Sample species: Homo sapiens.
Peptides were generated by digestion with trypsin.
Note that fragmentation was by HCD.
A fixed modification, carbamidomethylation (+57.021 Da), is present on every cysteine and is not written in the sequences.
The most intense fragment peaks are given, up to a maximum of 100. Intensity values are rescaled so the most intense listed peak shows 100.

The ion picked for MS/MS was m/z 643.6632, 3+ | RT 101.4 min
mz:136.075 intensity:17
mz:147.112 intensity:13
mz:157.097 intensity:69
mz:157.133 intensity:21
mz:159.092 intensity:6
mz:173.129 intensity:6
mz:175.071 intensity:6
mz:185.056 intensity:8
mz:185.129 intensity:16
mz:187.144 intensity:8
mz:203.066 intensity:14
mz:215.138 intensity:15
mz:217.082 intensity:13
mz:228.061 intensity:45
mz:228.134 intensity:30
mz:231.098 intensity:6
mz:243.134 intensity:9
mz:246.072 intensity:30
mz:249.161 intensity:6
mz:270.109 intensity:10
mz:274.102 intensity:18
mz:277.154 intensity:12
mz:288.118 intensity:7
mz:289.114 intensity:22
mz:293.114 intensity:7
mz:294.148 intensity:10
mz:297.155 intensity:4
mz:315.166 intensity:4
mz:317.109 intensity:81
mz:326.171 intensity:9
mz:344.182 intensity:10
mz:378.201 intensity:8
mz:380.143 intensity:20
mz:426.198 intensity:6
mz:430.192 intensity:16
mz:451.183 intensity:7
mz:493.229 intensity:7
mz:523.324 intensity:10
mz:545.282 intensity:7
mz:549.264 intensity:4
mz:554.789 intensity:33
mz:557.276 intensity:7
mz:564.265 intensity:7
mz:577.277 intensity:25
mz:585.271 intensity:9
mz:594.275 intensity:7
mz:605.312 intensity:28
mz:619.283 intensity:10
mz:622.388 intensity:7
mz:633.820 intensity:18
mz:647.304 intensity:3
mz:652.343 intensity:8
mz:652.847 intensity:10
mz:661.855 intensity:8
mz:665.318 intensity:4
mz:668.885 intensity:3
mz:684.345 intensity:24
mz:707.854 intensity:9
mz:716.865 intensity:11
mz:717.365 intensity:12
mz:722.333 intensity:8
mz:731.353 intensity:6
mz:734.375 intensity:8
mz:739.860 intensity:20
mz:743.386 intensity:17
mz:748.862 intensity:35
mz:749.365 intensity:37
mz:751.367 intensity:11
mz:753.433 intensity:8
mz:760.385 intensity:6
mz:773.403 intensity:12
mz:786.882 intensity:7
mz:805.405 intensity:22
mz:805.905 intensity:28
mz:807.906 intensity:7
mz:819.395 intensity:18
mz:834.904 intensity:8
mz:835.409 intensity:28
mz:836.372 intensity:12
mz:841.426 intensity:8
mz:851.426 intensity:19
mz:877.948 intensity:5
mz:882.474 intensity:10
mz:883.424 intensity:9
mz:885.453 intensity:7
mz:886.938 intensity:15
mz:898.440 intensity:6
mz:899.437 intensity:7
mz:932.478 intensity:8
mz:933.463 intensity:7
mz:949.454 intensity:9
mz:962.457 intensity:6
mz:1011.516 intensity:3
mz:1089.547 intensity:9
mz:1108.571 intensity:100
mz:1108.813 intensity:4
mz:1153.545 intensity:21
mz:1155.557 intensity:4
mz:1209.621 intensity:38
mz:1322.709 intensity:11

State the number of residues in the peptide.
It contains 16 residues.

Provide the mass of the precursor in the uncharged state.
By the relation M = (m/z − 1.00728) × 3, M is 1927.968 Da.

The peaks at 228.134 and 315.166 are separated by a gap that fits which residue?
Gap of 87.032 observed, consistent with residue mass 87.032 for serine (S).

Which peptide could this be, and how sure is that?
(+43.01)-LASEYLTPEEMVTFKK (secure)

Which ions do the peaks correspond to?
* 1108.571 = y9
* 157.097 = b1
* 1209.621 = y10
* 554.789 = y9++
* 228.134 = b2
* 605.312 = y10++
* 380.143 = internal SEY
* 851.426 = y14++
* 136.075 = imm Y
* 743.386 = y12++
* 886.938 = y15++
* 147.112 = y1
* 1322.709 = y11
* 882.474 = y7
* 652.847 = y11-H2O++
* 523.324 = y4
* 270.109 = internal ASE-H2O
* 883.424 = b15-NH3++
* 378.201 = internal YLT
* 661.855 = y11++
* 753.433 = y6
* 734.375 = y12-H2O++
* 288.118 = internal ASE
* 493.229 = internal SEYL
* 451.183 = internal ASEY
* 622.388 = y5
* 807.906 = y13++
* 426.198 = b4-H2O
* 297.155 = b3-H2O
* 315.166 = b3
* 1011.516 = y8

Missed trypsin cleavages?
1 missed, following K15.

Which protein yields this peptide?
U4/U6.U5 tri-snRNP-associated protein 1 (SART1, O43290), residues 386 to 401.